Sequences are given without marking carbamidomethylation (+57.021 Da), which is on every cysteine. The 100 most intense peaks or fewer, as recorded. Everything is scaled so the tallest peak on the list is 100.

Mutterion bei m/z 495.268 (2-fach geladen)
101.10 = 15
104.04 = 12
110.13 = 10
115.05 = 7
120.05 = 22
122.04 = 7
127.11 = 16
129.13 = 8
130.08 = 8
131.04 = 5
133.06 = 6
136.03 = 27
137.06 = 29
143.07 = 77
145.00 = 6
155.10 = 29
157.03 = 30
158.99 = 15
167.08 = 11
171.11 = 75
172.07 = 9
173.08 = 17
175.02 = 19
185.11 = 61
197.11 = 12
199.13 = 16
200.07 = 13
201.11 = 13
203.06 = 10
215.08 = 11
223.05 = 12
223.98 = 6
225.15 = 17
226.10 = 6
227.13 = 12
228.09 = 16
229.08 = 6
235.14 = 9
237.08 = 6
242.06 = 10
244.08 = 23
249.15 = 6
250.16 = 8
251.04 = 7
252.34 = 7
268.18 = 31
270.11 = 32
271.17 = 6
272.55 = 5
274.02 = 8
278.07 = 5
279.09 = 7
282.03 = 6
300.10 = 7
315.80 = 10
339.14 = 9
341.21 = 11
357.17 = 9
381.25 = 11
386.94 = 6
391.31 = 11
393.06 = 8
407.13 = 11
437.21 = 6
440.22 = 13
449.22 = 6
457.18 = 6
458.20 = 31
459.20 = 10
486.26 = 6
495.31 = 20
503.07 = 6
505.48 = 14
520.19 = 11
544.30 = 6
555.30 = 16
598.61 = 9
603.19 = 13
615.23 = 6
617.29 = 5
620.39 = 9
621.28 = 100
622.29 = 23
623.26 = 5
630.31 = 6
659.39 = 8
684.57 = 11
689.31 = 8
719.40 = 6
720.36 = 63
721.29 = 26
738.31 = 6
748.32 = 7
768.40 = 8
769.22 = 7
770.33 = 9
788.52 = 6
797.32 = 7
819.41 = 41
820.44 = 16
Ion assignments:
- y1, 185.11
- y2, 300.10
- y3, 357.17
- y4, 458.20
- y5, 621.28
- y6, 720.36
- y7, 819.41
- b2, 171.11
- b3, 270.11
- y1-H2O, 167.08
- y3-H2O, 339.14
- y4-H2O, 440.22
- a2, 143.07
- precursor-H2O++, 486.26
- immonium Y, 136.03
- y4 isotope, 459.20
- y5 isotope, 622.29
- y6 isotope, 721.29
- y7 isotope, 820.44
Sequences that fit:
#1 GIVVYTGDR(+10) [firm]
Chemical formula: C37[13C]6H70N8[15N]4O14; Share of listed intensity explained: 43%; Bonds covered: 7 of 8; Protein: Sodium/potassium-transporting ATPase subunit alpha-1 (ATP1A1, P05023); Position in protein: 256-264; Protein's organism: Homo sapiens; Measured neutral mass: 988.521 Da; Residues whose order the peaks leave open: G1-I2

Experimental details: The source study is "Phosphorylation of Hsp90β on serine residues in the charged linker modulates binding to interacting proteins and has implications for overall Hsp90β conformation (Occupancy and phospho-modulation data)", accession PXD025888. Source species: Homo sapiens. MS used: Orbitrap Fusion. The fragment scans are low resolution (about ±0.5 m/z).